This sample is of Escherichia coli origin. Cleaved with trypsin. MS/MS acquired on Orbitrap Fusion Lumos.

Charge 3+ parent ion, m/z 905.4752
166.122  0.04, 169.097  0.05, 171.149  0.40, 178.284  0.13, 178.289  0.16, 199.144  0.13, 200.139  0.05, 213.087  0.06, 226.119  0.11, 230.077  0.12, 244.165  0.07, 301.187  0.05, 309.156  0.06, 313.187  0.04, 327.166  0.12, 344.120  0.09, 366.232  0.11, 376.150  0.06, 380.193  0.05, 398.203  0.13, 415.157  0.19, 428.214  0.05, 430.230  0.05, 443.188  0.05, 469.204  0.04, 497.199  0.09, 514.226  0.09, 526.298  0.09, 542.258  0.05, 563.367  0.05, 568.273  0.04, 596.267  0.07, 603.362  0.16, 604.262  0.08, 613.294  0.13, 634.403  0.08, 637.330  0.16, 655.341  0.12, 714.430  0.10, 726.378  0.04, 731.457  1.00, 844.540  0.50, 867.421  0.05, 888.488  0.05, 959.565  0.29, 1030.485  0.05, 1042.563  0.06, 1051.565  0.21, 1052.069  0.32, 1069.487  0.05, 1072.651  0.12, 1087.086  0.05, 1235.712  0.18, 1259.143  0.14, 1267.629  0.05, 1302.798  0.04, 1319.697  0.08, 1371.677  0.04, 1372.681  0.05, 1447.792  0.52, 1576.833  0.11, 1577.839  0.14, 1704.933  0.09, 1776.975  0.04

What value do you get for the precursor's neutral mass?
2713.404 Da, found by subtracting 1.00728 from the m/z and multiplying the difference by 3.

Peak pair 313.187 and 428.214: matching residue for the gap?
A gap of 115.027 fits aspartate (D), residue mass 115.027.

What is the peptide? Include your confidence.
VVNDNAPQTAKEPDYLDIPAFLRK
Conf.: 99%
Competing matches: none in contention

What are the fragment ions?
* 563.367 = y4
* 634.403 = y5
* 731.457 = y6
* 366.232 = y6²⁺
* 844.540 = y7
* 959.565 = y8
* 1072.651 = y9
* 1235.712 = y10
* 1447.792 = y12
* 1576.833 = y13
* 1704.933 = y14
* 888.488 = y15²⁺
* 1051.565 = y18²⁺
* 1087.086 = y19²⁺
* 199.144 = b2
* 313.187 = b3
* 428.214 = b4
* 542.258 = b5
* 613.294 = b6
* 1267.629 = b12
* 200.139 = y3-NH3²⁺
* 714.430 = y6-NH3
* 1042.563 = y18-H2O²⁺
* 596.267 = b6-NH3
* 171.149 = a2
* 169.097 = int. AP
* 213.087 = int. PD
* 226.119 = int. PQ
* 230.077 = int. ND
* 301.187 = int. TAK
* 309.156 = int. PQT-H2O
* 327.166 = int. PQT
* 344.120 = int. NDN
* 376.150 = int. PDY
* 398.203 = int. APQT
* 415.157 = int. NDNA
* 430.230 = int. TAKE
* 443.188 = int. VNDN
* 526.298 = int. PQTAK
* 604.262 = int. PDYLD
* 655.341 = int. PQTAKE
* 1052.069 = y18²⁺ iso1
* 1577.839 = y13 iso1

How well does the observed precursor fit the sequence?
Expected m/z 905.4765; deviation -1.4 ppm.